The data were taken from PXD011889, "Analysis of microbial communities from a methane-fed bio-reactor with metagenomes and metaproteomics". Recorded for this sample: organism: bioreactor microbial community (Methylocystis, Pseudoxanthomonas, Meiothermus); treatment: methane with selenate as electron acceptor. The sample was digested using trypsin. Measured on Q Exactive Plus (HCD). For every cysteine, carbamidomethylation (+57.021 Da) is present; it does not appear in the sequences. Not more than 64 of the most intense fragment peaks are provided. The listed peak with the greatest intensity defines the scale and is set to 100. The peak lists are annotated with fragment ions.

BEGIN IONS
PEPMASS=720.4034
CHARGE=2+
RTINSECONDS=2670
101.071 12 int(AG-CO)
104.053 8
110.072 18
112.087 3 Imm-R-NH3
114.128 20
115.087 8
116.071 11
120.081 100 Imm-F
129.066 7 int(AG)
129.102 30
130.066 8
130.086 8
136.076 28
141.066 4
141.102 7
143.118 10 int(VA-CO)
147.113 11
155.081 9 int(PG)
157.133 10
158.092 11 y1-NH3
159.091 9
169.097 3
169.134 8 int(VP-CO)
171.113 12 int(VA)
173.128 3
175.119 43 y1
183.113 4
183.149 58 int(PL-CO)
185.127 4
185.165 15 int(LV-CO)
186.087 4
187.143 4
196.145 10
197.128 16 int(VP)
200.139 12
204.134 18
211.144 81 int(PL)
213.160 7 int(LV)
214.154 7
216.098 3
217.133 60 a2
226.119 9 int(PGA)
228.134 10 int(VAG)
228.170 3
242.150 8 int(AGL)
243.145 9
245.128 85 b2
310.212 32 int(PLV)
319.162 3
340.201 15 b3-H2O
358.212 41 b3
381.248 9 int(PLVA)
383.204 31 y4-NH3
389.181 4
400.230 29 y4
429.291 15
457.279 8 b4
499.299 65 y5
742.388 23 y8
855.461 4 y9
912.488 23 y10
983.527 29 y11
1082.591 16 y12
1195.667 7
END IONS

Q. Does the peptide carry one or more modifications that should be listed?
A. No, there is none to report.

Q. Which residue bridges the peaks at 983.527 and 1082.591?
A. The distance between the peaks is 99.064, which fits the residue mass of valine (V), 99.068.

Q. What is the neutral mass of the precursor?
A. The expression (m/z − 1.00728) × 2 evaluates to 1438.792 Da.

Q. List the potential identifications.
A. FPLVAGLGADVPGAR
Probability correct: 99%

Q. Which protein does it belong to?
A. Tungsten-containing formylmethanofuran dehydrogenase subunit B (LMG27198_18080, A0A9W6GTM7, Methylocystis echinoides), residues 29 to 43.

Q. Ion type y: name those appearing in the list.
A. y1, y4, y5, y8, y9, y10, y11 and y12.

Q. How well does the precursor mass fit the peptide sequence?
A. Referenced to the computed m/z of 720.4039, the error is -0.7 ppm.